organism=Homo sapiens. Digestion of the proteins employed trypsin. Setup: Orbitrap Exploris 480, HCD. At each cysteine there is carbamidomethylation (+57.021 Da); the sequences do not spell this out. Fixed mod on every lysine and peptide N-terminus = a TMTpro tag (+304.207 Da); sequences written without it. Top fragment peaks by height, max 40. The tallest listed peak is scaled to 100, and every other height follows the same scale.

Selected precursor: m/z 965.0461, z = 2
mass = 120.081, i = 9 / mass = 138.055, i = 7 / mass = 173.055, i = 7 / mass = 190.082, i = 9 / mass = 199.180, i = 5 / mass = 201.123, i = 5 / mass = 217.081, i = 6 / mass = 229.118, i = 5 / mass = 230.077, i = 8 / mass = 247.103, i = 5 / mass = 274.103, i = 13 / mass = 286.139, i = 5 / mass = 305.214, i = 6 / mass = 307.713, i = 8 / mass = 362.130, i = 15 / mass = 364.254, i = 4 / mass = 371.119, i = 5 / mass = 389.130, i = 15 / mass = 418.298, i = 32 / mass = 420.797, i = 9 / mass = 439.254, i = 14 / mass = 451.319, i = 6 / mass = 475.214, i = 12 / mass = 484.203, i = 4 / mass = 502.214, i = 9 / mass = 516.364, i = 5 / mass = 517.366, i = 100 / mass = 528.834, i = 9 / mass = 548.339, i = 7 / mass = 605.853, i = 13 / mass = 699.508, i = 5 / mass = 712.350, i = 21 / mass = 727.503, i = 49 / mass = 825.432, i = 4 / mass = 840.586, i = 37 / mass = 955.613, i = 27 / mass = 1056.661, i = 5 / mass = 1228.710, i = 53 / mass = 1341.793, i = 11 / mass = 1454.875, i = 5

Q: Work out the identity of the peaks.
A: 190.08: y2, 247.10: y3, 362.13: y4, 475.21: y5, 418.30: b1, 517.37: b2, 727.50: b4, 840.59: b5, 955.61: b6, 1056.66: b7, 1228.71: b9, 1341.79: b10, 1454.88: b11, 173.06: y2-NH3, 230.08: y3-NH3, 699.51: a4, 201.12: internal LD-CO, 217.08: internal DT, 229.12: internal LD, 274.10: internal DTG, 286.14: internal GDI, 389.13: internal DTGD, 439.25: internal PLLD, 305.21: whole tag

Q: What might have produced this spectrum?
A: LVPLLDTGDIIIDGGN
Est. probability: 99%

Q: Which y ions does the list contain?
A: y2, y3, y4 and y5.

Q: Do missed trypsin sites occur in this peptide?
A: None.

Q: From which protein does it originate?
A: 6-phosphogluconate dehydrogenase, decarboxylating (PGD, P52209), residues 88 to 103.

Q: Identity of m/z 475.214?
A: The peak at m/z 475.214 comes from y5, that is, the last 5 residues (IDGGN), charge 1+.